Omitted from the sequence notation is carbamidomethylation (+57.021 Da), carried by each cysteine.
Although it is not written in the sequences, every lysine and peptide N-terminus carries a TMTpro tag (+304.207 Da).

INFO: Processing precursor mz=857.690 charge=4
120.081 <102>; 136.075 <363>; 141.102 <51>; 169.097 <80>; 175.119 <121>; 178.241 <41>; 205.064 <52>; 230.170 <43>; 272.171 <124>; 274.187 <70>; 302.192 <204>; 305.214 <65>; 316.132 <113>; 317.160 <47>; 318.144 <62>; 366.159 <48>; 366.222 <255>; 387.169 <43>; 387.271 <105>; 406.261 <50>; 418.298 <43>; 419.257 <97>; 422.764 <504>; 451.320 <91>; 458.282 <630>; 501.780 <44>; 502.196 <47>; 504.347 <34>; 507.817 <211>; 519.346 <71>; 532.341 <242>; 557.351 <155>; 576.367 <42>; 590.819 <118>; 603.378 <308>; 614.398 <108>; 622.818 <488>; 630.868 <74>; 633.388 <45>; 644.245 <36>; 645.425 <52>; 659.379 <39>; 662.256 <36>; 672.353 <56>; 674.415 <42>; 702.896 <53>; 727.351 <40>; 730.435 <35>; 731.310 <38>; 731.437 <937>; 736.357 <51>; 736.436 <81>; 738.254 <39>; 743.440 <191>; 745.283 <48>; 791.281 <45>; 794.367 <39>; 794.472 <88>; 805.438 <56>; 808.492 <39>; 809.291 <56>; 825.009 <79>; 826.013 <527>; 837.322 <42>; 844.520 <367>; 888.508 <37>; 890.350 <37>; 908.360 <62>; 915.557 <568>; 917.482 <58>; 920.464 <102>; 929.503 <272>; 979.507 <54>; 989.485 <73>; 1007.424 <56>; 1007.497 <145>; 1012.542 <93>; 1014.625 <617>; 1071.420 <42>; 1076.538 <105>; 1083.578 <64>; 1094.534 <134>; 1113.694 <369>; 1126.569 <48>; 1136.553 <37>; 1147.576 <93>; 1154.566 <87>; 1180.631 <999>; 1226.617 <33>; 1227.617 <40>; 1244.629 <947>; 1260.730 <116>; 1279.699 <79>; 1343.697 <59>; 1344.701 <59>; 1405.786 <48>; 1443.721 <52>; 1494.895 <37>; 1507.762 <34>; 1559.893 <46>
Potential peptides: {"NIAQIAVVM[Oxidation]GSCTAGGAYVPAM[Oxidation]ADENIIVR": 0.99}
Molecular formula: C140[13C]7H244N38[15N]2O47S3 | Theoretical neutral mass: 3426.7270 Da | Share of listed intensity explained: 60% | Bond coverage: 19 of 29 | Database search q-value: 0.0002 | Observed mass: 3426.731 Da | Residues whose order the peaks leave open: G10-Y18, A23-D24, N26-I27
Peak identities:
175.119 → y1
274.187 → y2
387.271 → y3
614.398 → y5
743.440 → y6
929.503 → y8
1076.538 → y9
1147.576 → y10
1244.629 → y11
622.818 → y11(2+)
1343.697 → y12
672.353 → y12(2+)
419.257 → b1
532.341 → b2
603.378 → b3
731.437 → b4
844.520 → b5
915.557 → b6
1014.625 → b7
1113.694 → b8
1260.730 → b9
1012.542 → y9-CH4SO
1083.578 → y10-CH4SO
1180.631 → y11-CH4SO
1226.617 → y11-H2O
590.819 → y11-CH4SO(2+)
1279.699 → y12-CH4SO
504.347 → a2
141.102 → internal-PA-CO
169.097 → internal-PA
205.064 → internal-M[Oxidation]G
316.132 → internal-PAM[Oxidation]
387.169 → internal-PAM[Oxidation]A
502.196 → internal-PAM[Oxidation]AD
136.075 → immonium Y
305.214 → whole tag
1227.617 → y11-H2O M+1
1344.701 → y12 M+1

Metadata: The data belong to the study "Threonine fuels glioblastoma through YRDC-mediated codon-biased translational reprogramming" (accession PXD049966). Sample: Homo sapiens. Cell pellets lysed in NP-40 buffer with protease and phosphatase inhibitors; 50 µg protein trypsin-digested, TMTpro labelled, fractionated, and analysed on an Orbitrap Fusion Lumos with MS2 acquisition. Sample details: strain: GSC456; material: glioblastoma stem cells; health: glioblastoma; fraction: 04. Proteolysis: trypsin. Instrument used: Orbitrap Fusion Lumos. Fragmentation used: HCD.